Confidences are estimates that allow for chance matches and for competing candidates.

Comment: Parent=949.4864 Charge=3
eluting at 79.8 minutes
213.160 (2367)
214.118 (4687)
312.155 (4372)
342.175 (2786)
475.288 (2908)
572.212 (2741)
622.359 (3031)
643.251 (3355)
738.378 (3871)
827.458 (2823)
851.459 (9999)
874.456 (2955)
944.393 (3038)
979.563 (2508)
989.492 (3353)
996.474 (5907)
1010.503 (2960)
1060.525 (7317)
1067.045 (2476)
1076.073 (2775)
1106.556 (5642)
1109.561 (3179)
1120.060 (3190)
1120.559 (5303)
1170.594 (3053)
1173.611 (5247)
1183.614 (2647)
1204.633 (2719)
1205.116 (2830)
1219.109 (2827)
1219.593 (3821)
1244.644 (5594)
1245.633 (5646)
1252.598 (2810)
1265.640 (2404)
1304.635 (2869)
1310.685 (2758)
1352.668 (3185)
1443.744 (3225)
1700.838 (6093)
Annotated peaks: y7 = 874.46, y8 +D = 989.49, y9 +A = 1060.53, y10 +I = 1173.61, y11 +A = 1244.64, y13 +AQ = 1443.74, y18^2 = 1010.50, y19^2 +L = 1067.05, b2 +LV = 213.16, b7 = 827.46, b11 = 1304.64
Call: LVEDEKLYNEAVAQAIADEEERLAK [0.90]
Mods: none
Monoisotopic mass: 2845.4345 Da
Mass error: +1.0 ppm
Intensity explained: 27%
Backbone bonds with an ion: 10 of 24
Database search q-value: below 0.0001

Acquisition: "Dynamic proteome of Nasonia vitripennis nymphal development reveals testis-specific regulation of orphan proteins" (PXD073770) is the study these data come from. Sample origin: Nasonia vitripennis. The digest was prepared with trypsin. Instrument of acquisition: Q Exactive HF.